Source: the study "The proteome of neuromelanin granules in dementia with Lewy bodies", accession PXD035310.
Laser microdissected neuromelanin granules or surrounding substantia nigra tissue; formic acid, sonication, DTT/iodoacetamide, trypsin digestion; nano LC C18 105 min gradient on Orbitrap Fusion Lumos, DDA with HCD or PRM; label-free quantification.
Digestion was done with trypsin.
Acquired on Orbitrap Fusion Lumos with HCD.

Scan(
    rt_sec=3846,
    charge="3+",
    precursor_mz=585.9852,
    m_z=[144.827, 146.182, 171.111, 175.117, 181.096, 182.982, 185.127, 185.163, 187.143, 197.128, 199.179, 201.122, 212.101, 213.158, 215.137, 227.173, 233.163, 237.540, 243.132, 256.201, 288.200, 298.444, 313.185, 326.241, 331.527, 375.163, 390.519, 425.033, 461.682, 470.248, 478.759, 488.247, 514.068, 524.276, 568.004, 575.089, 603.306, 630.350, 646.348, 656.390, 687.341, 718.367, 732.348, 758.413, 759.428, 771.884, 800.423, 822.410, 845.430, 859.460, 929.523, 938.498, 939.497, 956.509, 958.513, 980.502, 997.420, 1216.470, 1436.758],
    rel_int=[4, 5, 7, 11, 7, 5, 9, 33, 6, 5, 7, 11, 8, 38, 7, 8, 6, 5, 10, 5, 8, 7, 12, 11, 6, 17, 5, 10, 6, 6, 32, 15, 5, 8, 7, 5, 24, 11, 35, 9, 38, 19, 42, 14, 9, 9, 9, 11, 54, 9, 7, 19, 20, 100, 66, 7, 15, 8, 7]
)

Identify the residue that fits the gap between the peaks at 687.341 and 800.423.
It works out to 113.082, which fits leucine or isoleucine (L/I) (residue mass 113.084).

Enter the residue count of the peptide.
15 residues in total.

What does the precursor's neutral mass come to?
1754.934 Da, from (m/z − 1.00728) × 3.

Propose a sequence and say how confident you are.
IAQPNYIPTQQDVLR, confident

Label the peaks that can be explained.
175.117: y1; 185.127: b2; 288.200: y2; 313.185: b3; 375.163: internal PNY; 470.248: y8-NH3++; 478.759: y8++; 488.247: internal PNYI; 524.276: b5; 630.350: y5; 687.341: b6; 758.413: y6; 800.423: b7; 859.460: y7; 938.498: y8-H2O; 939.497: y8-H2O M+1; 956.509: y8; 980.502: b9-H2O
Looks chimeric with: LVILEGELER [z=2] - 213.158: b2; 326.241: b3; 603.306: y5; 732.348: y6; 845.430: y7; 958.513: y8